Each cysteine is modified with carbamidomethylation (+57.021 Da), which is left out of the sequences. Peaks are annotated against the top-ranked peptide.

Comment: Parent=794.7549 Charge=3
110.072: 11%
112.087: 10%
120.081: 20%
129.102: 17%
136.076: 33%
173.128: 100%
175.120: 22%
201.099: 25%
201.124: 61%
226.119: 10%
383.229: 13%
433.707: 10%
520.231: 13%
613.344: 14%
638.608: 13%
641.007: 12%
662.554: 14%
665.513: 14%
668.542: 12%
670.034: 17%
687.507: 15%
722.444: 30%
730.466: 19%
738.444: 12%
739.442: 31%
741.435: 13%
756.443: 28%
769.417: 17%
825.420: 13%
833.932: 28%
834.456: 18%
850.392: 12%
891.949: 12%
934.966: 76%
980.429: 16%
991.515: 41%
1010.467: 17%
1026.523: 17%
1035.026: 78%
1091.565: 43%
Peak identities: 175.120 y(1)+ +R | 613.344 y(5)+ | 769.417 y(14)++ | 833.932 y(15)++ +E | 934.966 y(17)++ +SD | 991.515 y(18)++ +I | 1035.026 y(19)++ +S | 1091.565 y(20)++ +L | 201.124 b(2)+ +SI | 825.420 y(15)-NH3++ | 383.229 b(4)-H2O+ | 173.128 a(2)+ | 110.072 Imm-H | 112.087 Imm-R-NH3
Peptide candidates:
1) SILSISDEAARAQALNEHLSTR: probable, 90%
Modifications: none | Elemental formula: C99H168N32O36 | Precursor error: +5.4 ppm | Share of listed intensity explained: 54% | Bond coverage: 8 of 21 | Order not fixed by the main ion series: S1-I2, S6-D7, A9-E17, H18-T21

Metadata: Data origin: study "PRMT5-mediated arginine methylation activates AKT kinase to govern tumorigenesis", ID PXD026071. organism=Homo sapiens. The sample: strain: HEK293T; material: cells; genotype: HA-AKT1 overexpression; time: 48 h post transfection; extract: HA immunoprecipitation, AKT1 gel band. The digesting enzyme was trypsin. Mass spectrometer Orbitrap Fusion Lumos, fragmentation HCD.